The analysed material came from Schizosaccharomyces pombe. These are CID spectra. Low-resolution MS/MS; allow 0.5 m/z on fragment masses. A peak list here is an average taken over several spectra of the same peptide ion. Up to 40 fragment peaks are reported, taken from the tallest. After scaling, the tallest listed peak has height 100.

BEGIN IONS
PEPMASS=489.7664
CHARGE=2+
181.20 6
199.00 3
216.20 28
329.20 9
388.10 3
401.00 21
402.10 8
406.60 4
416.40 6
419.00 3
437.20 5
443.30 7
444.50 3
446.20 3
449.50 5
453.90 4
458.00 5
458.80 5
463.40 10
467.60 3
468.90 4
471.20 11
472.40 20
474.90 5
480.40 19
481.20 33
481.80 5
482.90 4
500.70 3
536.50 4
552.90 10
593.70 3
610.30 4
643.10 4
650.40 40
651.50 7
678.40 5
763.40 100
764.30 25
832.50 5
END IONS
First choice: SQINFLEK
Certainty: 99%
Mods: none
Elemental formula: C44H71N11O14
Monoisotopic mass: 977.5182 Da
Source protein: Nucleoporin nup211 (nup211, O74424)
Protein positions: 349-356
Labelled peaks: {"b2+": 216.20, "b3+": 329.20, "b4+": 443.30, "precursor-H2O++": 481.20, "y4+": 536.50, "y5+": 650.40, "y5+ isotope": 651.50, "y6+": 763.40, "y6+ isotope": 764.30, "b7+": 832.50}